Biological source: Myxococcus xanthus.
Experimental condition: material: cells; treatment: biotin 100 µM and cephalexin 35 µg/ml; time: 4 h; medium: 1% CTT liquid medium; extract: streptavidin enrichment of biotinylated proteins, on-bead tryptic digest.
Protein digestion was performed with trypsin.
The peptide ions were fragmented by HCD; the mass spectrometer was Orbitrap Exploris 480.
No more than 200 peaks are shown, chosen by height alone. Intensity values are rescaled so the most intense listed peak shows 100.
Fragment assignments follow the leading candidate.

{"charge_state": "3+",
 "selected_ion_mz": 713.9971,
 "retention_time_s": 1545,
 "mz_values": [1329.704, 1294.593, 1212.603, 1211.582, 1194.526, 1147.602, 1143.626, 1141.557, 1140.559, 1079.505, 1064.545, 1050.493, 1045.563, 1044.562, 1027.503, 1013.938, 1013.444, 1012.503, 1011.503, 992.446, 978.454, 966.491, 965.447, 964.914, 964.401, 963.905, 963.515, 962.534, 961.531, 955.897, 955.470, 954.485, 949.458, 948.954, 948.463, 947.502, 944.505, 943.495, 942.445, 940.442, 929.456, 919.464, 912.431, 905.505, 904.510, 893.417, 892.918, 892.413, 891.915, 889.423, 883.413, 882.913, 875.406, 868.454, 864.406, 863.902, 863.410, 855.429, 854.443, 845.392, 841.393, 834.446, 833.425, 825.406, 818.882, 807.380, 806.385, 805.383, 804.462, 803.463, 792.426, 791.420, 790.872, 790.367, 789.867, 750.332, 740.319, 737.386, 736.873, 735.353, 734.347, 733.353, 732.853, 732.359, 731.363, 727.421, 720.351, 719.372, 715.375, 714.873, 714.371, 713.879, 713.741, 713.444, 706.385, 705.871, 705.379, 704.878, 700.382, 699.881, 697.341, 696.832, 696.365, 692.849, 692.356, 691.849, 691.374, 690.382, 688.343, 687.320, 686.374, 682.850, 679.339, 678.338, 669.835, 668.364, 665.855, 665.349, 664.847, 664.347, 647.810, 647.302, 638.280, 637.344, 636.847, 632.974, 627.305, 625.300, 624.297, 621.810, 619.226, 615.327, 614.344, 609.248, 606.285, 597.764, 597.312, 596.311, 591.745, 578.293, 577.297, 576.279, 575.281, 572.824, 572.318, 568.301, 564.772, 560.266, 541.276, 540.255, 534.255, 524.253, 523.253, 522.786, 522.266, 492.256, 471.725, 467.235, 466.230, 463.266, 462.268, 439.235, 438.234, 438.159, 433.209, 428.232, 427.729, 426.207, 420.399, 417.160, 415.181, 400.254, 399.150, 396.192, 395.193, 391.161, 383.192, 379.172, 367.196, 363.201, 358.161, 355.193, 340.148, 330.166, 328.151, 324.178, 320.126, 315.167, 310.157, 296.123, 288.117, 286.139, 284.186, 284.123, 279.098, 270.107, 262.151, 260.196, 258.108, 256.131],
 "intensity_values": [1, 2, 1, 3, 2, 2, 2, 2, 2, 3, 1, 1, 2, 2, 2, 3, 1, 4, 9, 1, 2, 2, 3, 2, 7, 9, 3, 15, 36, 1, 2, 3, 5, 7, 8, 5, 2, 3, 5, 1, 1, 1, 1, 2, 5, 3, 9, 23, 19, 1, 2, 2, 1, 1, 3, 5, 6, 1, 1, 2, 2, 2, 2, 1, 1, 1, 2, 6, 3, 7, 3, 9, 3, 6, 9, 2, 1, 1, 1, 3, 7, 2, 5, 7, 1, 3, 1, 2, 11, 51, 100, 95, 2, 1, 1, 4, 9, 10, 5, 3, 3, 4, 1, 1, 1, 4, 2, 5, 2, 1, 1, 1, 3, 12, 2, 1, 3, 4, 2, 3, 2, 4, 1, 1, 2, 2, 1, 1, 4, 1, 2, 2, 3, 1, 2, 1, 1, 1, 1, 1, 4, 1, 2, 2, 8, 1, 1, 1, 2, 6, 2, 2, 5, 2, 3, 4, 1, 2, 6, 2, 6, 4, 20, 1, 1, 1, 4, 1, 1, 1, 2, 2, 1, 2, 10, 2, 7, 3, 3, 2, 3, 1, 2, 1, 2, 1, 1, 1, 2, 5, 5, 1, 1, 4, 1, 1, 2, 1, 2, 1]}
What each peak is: 522.266 y4, 734.347 y6 +PD, 805.383 y7 +A, 942.445 y8 +H, 471.725 y8²⁺, 1079.505 y9 +H, 540.255 y9²⁺, 1194.526 y10 +D, 597.764 y10²⁺, 647.302 y11²⁺ +V, 696.832 y12²⁺ +V, 732.359 y13²⁺ +A, 789.867 y14²⁺ +D, 863.410 y15²⁺ +F, 891.915 y16²⁺ +G, 948.463 y17²⁺ +L, 358.161 b3 +DEL, 415.181 b4 +G, 882.913 y16-H2O²⁺, 340.148 b3-H2O, 330.166 a3, 284.123 int(APD), 286.139 int(DAV), 320.126 int(GFD), 391.161 int(GFDA), 433.209 int(LGFD), 735.353 y6 M+1, 790.367 y14²⁺ M+1, 790.872 y14²⁺ M+2, 806.385 y7 M+1, 883.413 y16-H2O²⁺ M+1, 892.413 y16²⁺ M+1, 892.918 y16²⁺ M+2, 893.417 y16²⁺ M+3
Best hit: DELGFDAVVDHHAPDFAER [0.99]
PTMs: none | Theoretical neutral mass: 2138.9657 Da | Matched intensity: 18% | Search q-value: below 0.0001 | From protein: Oxidoreductase, zinc-binding dehydrogenase family (MXAN_3170, Q1D7K0) | Position in protein: 196-214 | Observed mass: 2138.969 Da | Residues whose order the peaks leave open: D1-E2, P14-D15, F16-R19